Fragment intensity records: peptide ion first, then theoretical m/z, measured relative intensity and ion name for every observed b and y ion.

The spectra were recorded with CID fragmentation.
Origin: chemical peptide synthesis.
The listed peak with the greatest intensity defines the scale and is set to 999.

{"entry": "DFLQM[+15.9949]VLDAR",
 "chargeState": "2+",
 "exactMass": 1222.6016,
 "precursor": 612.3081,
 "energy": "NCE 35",
 "mz_array": [175.119, 246.156, 263.103, 287.171, 360.689, 361.183, 376.187, 424.718, 474.267, 481.260, 504.245, 554.795, 573.336, 651.281, 720.371, 750.349, 848.429, 863.433, 961.514, 978.460, 1049.497],
 "intensity_array": [42, 553, 370, 2, 6, 949, 263, 218, 588, 999, 113, 105, 422, 203, 797, 396, 754, 702, 245, 251, 131],
 "ion": ["y1+", "y2+", "b2+", "y5++", "y6++", "y3+", "b3+", "y7++", "y4+", "y8++", "b4+", "y9++", "y5+", "b5+", "y6+", "b6+", "y7+", "b7+", "y8+", "b8+", "b9+"]}

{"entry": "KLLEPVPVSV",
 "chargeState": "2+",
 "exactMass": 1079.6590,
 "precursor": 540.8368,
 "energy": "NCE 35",
 "mz_array": [205.118, 242.186, 304.187, 340.721, 355.270, 389.247, 401.239, 438.781, 482.297, 484.313, 500.308, 581.366, 597.361, 680.434, 726.403, 777.487, 839.487, 876.555, 952.571, 963.587],
 "intensity_array": [328, 9, 7, 2, 102, 60, 927, 53, 490, 330, 12, 6, 268, 999, 94, 16, 13, 777, 1, 146],
 "ion": ["y2+", "b2+", "y3+", "b6++", "b3+", "b7++", "y4+", "b8++", "b9++", "b4+", "y5+", "b5+", "y6+", "b6+", "y7+", "b7+", "y8+", "b8+", "y9+", "b9+"]}

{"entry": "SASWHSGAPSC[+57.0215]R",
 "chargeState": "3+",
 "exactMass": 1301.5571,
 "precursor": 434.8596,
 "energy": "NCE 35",
 "mz_array": [159.076, 168.078, 175.119, 246.108, 260.121, 285.127, 295.639, 324.150, 335.150, 357.154, 392.672, 432.188, 436.196, 441.199, 484.715, 519.234, 529.235, 569.247, 572.751, 590.271, 608.270, 647.293, 656.279, 713.300, 734.325, 784.337, 881.390],
 "intensity_array": [79, 2, 31, 19, 540, 7, 21, 8, 19, 5, 142, 2, 5, 4, 11, 225, 136, 13, 999, 10, 44, 10, 1, 3, 7, 87, 1],
 "ion": ["b2+", "y2++", "y1+", "b3+", "y4++", "b5++", "y5++", "y6++", "y2+", "b7++", "b8++", "b4+", "y8++", "b9++", "b10++", "y4+", "y9++", "b5+", "y10++", "y5+", "y11++", "y6+", "b6+", "b7+", "y7+", "b8+", "b9+"]}

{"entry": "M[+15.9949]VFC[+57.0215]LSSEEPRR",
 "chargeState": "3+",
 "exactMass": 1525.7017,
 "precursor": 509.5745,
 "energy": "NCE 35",
 "mz_array": [166.114, 175.119, 214.640, 247.111, 279.161, 331.220, 343.683, 387.199, 394.180, 428.273, 430.715, 487.257, 554.210, 557.315, 567.272, 640.806, 667.294, 676.802, 686.358, 690.340, 754.326, 773.390, 841.358, 860.422, 970.401, 1099.443],
 "intensity_array": [1, 7, 19, 94, 12, 2, 7, 37, 53, 23, 163, 182, 11, 10, 176, 999, 10, 5, 4, 106, 2, 2, 3, 1, 2, 1],
 "ion": ["y2++", "y1+", "y3++", "b2+", "y4++", "y2+", "y5++", "y6++", "b3+", "y3+", "y7++", "y8++", "b4+", "y4+", "y9++", "y10++", "b5+", "b11++", "y5+", "y11++", "b6+", "y6+", "b7+", "y7+", "b8+", "b9+"]}

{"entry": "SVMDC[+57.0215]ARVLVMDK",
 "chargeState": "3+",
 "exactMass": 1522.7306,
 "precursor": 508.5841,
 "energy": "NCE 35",
 "mz_array": [147.113, 187.108, 197.094, 262.140, 303.170, 318.148, 393.180, 410.676, 430.755, 433.175, 460.210, 466.273, 492.249, 516.752, 546.289, 566.286, 593.206, 603.802, 605.333, 631.806, 664.243, 669.322, 689.320, 704.401, 718.857, 820.344, 860.502, 919.412, 931.539, 1032.496, 1131.565],
 "intensity_array": [2, 60, 1, 2, 1, 6, 4, 6, 6, 6, 11, 7, 13, 2, 11, 3, 4, 66, 20, 22, 3, 999, 7, 6, 11, 1, 1, 3, 1, 1, 1],
 "ion": ["y1+", "b2+", "y3++", "y2+", "y5++", "b3+", "y3+", "b7++", "y7++", "b4+", "b8++", "y8++", "y4+", "b9++", "y9++", "b10++", "b5+", "y10++", "y5+", "b11++", "b6+", "y11++", "b12++", "y6+", "y12++", "b7+", "y7+", "b8+", "y8+", "b9+", "b10+"]}

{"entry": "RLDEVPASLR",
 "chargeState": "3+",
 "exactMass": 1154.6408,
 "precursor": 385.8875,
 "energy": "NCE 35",
 "mz_array": [135.600, 144.605, 223.640, 288.203, 307.169, 321.700, 355.695, 375.235, 385.219, 386.222, 391.214, 434.730, 443.735, 446.272, 491.272, 500.277, 514.262, 543.325, 613.330, 642.393, 710.383, 771.436, 781.420, 868.452],
 "intensity_array": [1, 1, 2, 12, 279, 12, 54, 66, 1, 1, 23, 11, 2, 73, 2, 11, 515, 709, 999, 4, 1, 1, 1, 1],
 "ion": ["b2++", "y2++", "y4++", "y2+", "b5++", "y6++", "b6++", "y3+", "b3+", "y7++", "b7++", "b8++", "y8++", "y4+", "b9++", "y9++", "b4+", "y5+", "b5+", "y6+", "b6+", "y7+", "b7+", "b8+"]}

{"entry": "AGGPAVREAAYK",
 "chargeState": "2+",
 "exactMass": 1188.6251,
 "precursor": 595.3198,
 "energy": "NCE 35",
 "mz_array": [186.087, 283.140, 310.176, 354.177, 369.201, 381.213, 440.735, 452.250, 453.246, 454.253, 502.780, 531.291, 559.801, 581.293, 609.347, 737.394, 738.389, 809.426, 836.462, 880.464, 907.500, 1004.552, 1043.527, 1061.574, 1118.595],
 "intensity_array": [11, 20, 286, 61, 16, 94, 86, 373, 103, 16, 265, 534, 301, 106, 81, 189, 328, 253, 117, 999, 41, 24, 981, 172, 2],
 "ion": ["b3+", "b4+", "y2+", "b5+", "y6++", "y3+", "b10++", "y4+", "b6+", "y8++", "y9++", "y10++", "y11++", "y5+", "b7+", "y6+", "b8+", "b9+", "y7+", "b10+", "y8+", "y9+", "b11+", "y10+", "y11+"]}

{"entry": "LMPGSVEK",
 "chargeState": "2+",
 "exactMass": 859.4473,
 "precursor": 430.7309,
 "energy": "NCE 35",
 "mz_array": [147.113, 245.132, 260.142, 276.155, 308.669, 342.185, 374.189, 375.224, 399.206, 462.256, 486.238, 519.277, 585.307, 616.330, 714.349, 747.371],
 "intensity_array": [3, 330, 1, 2, 320, 2, 8, 1, 6, 1, 1, 6, 1, 999, 2, 3],
 "ion": ["y1+", "b2+", "y5++", "y2+", "y6++", "b3+", "y7++", "y3+", "b4+", "y4+", "b5+", "y5+", "b6+", "y6+", "b7+", "y7+"]}

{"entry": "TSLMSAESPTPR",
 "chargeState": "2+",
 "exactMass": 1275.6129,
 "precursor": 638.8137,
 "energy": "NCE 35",
 "mz_array": [189.087, 272.172, 302.171, 373.219, 379.196, 422.712, 433.212, 470.272, 488.232, 520.244, 544.774, 557.304, 588.290, 591.281, 686.347, 720.323, 757.384, 807.355, 844.416, 904.408, 975.456, 1005.456, 1088.541, 1102.509, 1175.573],
 "intensity_array": [10, 255, 184, 74, 32, 43, 158, 863, 122, 115, 324, 999, 60, 201, 731, 298, 448, 321, 960, 42, 435, 247, 70, 53, 2],
 "ion": ["b2+", "y2+", "b3+", "y3+", "y7++", "y8++", "b4+", "y4+", "y9++", "b5+", "y10++", "y5+", "y11++", "b6+", "y6+", "b7+", "y7+", "b8+", "y8+", "b9+", "y9+", "b10+", "y10+", "b11+", "y11+"]}